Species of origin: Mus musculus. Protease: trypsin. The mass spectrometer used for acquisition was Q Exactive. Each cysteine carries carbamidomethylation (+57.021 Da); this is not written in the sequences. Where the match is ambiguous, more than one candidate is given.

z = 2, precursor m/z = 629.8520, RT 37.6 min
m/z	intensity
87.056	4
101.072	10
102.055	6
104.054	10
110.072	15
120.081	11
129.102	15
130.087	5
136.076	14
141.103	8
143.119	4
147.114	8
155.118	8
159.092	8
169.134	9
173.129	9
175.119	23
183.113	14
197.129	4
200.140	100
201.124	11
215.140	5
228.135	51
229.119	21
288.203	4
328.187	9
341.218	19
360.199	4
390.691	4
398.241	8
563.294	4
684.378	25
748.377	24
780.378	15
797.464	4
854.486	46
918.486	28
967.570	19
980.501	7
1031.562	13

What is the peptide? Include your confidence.
NLLGLGQQM[Oxidation]LR
Posterior probability: 0.99

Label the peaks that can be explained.
200.14: a2
228.14: b2
854.49: y8-CH4SO
918.49: y8
684.38: y6-CH4SO
748.38: y6
175.12: y1
341.22: b3
967.57: y9-CH4SO
1031.56: y9
101.07: immonium Q
104.05: immonium M
398.24: b4
87.06: a1
563.29: y4
797.46: y7-CH4SO
288.20: y2

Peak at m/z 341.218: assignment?
Peak at m/z 341.218, assigned b3: the first 3 residues (NLL), charge 1+.